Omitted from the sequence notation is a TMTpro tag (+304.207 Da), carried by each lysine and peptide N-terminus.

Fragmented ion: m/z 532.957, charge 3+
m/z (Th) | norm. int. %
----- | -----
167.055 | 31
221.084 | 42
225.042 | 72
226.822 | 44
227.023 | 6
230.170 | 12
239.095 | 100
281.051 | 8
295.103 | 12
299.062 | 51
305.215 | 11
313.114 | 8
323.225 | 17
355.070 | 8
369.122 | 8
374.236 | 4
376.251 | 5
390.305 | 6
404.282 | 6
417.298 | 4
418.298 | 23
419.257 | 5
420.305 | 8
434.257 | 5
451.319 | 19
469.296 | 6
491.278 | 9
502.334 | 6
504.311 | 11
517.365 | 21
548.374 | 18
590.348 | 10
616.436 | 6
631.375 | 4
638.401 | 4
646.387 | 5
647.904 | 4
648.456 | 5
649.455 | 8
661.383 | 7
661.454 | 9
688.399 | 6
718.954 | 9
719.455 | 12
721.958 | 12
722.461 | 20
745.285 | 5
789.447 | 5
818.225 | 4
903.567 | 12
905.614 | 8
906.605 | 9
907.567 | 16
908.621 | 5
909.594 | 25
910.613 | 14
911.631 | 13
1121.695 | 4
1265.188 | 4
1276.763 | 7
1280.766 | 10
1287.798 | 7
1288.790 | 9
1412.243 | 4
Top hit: ADVAM(+15.99)TGEITLR (90%)
Calculated monoisotopic mass: 1595.8513 Da | Explained intensity: 7% | Cleavages seen: 8 of 11 | Neutral mass: 1595.849 Da | Stretches of unproven order: I9-R12
Assigned peaks:
305.215: tag ion
376.251: b1
491.278: b2
502.334: y4
590.348: b3
631.375: y5
661.383: b4
688.399: y6
789.447: y7

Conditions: Enzyme used for proteolysis: trypsin. Run on Orbitrap Fusion Lumos.